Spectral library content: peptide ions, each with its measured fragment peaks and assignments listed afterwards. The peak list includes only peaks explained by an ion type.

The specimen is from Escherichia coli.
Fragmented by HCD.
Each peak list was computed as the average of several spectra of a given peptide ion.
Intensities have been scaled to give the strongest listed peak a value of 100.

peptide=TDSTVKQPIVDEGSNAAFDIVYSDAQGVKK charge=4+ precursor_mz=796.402
	[275.210, 19] "y2"
	[387.154, 18] "b4-H2O"
	[429.224, 28] "b8^2"
	[504.233, 18] "b5"
	[630.400, 26] "y6"
	[735.396, 18] "y13^2"
	[742.379, 31] "b7-H2O"
	[745.422, 18] "y7"
	[760.389, 98] "b7"
	[770.910, 20] "y14^2"
	[832.459, 50] "y8"
	[935.482, 40] "y18^2"
	[970.525, 32] "b9"
	[995.521, 100] "y9"
	[1000.014, 21] "y19^2"
	[1057.512, 32] "y20^2"
	[1094.595, 85] "y10"
	[1107.049, 28] "y21^2"
	[1107.558, 42] "y21^2 M+1"
	[1163.601, 54] "y22^2"
	[1207.674, 31] "y11"
	[1322.711, 46] "y12"
	[1469.777, 45] "y13"
	[1540.813, 25] "y14"
Conf.: confident